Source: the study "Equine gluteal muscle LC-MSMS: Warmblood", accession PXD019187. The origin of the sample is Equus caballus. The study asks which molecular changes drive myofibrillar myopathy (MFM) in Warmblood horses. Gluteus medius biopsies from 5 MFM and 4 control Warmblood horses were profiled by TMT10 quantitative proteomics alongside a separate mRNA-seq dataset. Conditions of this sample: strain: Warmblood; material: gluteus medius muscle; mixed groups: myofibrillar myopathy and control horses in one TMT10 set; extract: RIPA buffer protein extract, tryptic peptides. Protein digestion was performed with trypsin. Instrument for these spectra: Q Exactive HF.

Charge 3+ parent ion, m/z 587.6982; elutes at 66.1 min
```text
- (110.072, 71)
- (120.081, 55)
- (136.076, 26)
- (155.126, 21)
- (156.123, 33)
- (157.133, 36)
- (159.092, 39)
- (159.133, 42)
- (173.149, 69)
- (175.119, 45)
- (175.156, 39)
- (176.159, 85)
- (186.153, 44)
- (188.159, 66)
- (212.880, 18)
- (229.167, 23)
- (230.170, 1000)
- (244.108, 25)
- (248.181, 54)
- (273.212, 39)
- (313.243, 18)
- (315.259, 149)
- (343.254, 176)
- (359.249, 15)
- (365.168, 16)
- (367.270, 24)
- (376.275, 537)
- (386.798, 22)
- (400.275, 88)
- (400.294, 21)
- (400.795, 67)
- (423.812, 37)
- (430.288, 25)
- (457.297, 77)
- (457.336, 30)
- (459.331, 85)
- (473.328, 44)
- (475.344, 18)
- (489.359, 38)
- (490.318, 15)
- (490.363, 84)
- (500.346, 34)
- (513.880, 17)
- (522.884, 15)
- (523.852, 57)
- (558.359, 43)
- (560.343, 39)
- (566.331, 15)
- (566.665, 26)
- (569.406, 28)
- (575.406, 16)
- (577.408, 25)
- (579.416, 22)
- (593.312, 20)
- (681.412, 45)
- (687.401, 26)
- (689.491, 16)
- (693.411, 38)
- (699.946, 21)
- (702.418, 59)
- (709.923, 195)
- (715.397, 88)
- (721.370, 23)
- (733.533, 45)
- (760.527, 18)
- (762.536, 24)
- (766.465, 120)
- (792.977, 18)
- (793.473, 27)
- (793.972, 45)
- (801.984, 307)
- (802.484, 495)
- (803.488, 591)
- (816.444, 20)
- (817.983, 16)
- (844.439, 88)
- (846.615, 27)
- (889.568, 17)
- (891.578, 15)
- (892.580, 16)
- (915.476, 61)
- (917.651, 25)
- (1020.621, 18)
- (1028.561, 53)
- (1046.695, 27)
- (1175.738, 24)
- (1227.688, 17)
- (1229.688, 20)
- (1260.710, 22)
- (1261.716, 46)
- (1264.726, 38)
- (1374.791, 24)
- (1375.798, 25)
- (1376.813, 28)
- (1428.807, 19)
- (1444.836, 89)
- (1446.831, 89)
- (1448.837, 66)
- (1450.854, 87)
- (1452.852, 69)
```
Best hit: (+229.16)-LGWEEALK(+229.16)K(+229.16)
Chance of being right: 99%
Mods: a TMT 6/10/11-plex tag on the N-terminus, a TMT 6/10/11-plex tag on K8 and a TMT 6/10/11-plex tag on K9
Theoretical neutral mass: 1760.0805 Da
Explained intensity: 43%
Backbone bonds with an ion: 8 of 8
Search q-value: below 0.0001
Protein: Nebulin (NEB, F6U1P4)
Position in protein: 2270-2278
Protein's organism: Equus caballus
Assigned peaks: y1 (376.28); y2 (733.53); y2(2+) (367.27); y3 (846.62); y3(2+) (423.81); y4 (917.65); y4(2+) (459.33); y5 (1046.70); y5(2+) (523.85); y6 (1175.74); y7(2+) (681.41); y8(2+) (709.92); b1 (343.25); b2 (400.28); b4 (715.40); b5 (844.44); b6 (915.48); b7 (1028.56); b8(2+) (693.41); y1-NH3 (359.25); a1 (315.26); a3 (558.36); a4 (687.40); a5 (816.44); imm(W) (159.09); tag ion (230.17)